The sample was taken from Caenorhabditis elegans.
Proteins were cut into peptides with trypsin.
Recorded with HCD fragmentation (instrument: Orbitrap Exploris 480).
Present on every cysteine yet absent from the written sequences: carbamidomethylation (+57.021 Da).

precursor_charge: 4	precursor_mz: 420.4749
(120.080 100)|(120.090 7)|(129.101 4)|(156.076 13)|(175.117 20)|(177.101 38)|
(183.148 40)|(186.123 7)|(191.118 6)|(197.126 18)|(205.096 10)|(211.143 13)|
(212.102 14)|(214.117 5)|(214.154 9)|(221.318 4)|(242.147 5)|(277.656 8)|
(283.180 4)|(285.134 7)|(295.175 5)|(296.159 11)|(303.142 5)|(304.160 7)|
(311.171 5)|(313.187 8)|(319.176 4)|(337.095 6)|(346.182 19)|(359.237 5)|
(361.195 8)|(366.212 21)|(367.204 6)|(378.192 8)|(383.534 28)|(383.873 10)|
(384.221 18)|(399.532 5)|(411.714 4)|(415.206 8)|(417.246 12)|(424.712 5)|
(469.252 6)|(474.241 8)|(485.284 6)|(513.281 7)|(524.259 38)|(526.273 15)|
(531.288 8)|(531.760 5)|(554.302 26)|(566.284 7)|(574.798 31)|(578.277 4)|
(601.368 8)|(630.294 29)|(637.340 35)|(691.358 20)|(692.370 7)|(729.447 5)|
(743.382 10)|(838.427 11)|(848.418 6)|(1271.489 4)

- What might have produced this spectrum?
  QLAAFPNVFHHLER
Estimated confidence: firm

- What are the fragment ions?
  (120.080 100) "Imm-F"|(120.090 7) "none"|(129.101 4) "none"|(156.076 13) "none"|(175.117 20) "y1"|(177.101 38) "none"|
(183.148 40) "none"|(186.123 7) "int(NV-CO)"|(191.118 6) "none"|(197.126 18) "none"|(205.096 10) "none"|(211.143 13) "none"|
(212.102 14) "int(PN)"|(214.117 5) "int(NV)"|(214.154 9) "a2"|(221.318 4) "none"|(242.147 5) "b2"|(277.656 8) "y4++"|
(283.180 4) "none"|(285.134 7) "int(FH)"|(295.175 5) "b3-H2O"|(296.159 11) "b3-NH3"|(303.142 5) "none"|(304.160 7) "y2"|
(311.171 5) "int(PNV)"|(313.187 8) "b3"|(319.176 4) "none"|(337.095 6) "none"|(346.182 19) "y5++"|(359.237 5) "none"|
(361.195 8) "none"|(366.212 21) "b4-H2O"|(367.204 6) "none"|(378.192 8) "none"|(383.534 28) "y9+++"|(383.873 10) "none"|
(384.221 18) "b4"|(399.532 5) "none"|(411.714 4) "none"|(415.206 8) "none"|(417.246 12) "y3"|(424.712 5) "none"|
(469.252 6) "y7++"|(474.241 8) "none"|(485.284 6) "none"|(513.281 7) "b5-H2O"|(524.259 38) "none"|(526.273 15) "y8++"|
(531.288 8) "b5"|(531.760 5) "none"|(554.302 26) "y4"|(566.284 7) "y9-NH3++"|(574.798 31) "y9++"|(578.277 4) "none"|
(601.368 8) "none"|(630.294 29) "none"|(637.340 35) "none"|(691.358 20) "y5"|(692.370 7) "none"|(729.447 5) "none"|
(743.382 10) "none"|(838.427 11) "y6"|(848.418 6) "none"|(1271.489 4) "none"

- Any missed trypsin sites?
  Count: 0.

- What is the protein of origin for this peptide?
  RNA-binding protein asd-2 (asd-2, G5EFF1), residues 82 to 95.

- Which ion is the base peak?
  Peak at m/z 120.080, assigned Imm-F: the immonium ion of phenylalanine.